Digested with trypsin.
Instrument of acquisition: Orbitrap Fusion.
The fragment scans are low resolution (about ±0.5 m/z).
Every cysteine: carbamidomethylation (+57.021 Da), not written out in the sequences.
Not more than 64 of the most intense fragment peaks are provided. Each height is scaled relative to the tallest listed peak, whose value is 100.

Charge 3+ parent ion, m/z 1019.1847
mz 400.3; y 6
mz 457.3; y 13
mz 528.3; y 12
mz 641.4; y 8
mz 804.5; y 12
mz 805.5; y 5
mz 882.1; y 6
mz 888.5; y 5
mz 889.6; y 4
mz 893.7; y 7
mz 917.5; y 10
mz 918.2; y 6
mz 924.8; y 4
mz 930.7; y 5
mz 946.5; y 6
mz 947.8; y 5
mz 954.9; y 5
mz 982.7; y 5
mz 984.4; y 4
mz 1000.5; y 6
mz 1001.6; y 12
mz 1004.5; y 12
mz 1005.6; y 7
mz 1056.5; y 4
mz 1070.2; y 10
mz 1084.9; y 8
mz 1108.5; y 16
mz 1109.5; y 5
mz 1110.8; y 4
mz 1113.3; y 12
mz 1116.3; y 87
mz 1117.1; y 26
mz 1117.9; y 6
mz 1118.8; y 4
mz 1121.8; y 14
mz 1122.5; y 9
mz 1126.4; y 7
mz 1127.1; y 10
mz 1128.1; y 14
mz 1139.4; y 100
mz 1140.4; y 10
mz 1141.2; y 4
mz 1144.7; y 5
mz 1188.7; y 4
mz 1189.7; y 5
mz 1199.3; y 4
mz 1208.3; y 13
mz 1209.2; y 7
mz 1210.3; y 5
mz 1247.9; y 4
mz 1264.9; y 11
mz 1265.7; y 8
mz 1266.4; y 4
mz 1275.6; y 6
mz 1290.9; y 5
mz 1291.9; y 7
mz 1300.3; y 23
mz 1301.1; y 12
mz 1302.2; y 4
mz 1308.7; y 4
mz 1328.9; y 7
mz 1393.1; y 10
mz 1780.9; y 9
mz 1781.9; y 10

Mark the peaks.
400.3 -> y3; 457.3 -> y4; 528.3 -> y5; 641.4 -> y6; 804.5 -> y7; 917.5 -> y8; 1188.7 -> y11; 1275.6 -> y12; 1084.9 -> y21 2+; 888.5 -> b8; 1108.5 -> b10; 1308.7 -> b12; 1780.9 -> b17; 1070.2 -> b21 2+; 1208.3 -> b23 2+; 1264.9 -> b24 2+; 1300.3 -> b25 2+; 1328.9 -> b26 2+; 1393.1 -> b27 2+; 882.1 -> b17-H2O 2+; 1199.3 -> b23-H2O 2+; 805.5 -> y7 iso1; 1109.5 -> b10 iso1; 1781.9 -> b17 iso1

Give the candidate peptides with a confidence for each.
- NEPLASYLGYTVNSATVSGDVLYIAGQPR | 99%

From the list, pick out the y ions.
y3, y4, y5, y6, y7, y8, y11, y12 and y21.

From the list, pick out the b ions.
b8, b10, b12, b17, b21, b23, b24, b25, b26 and b27.

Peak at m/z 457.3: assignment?
It is y4 at m/z 457.3: the last 4 residues (GQPR), charge 1+.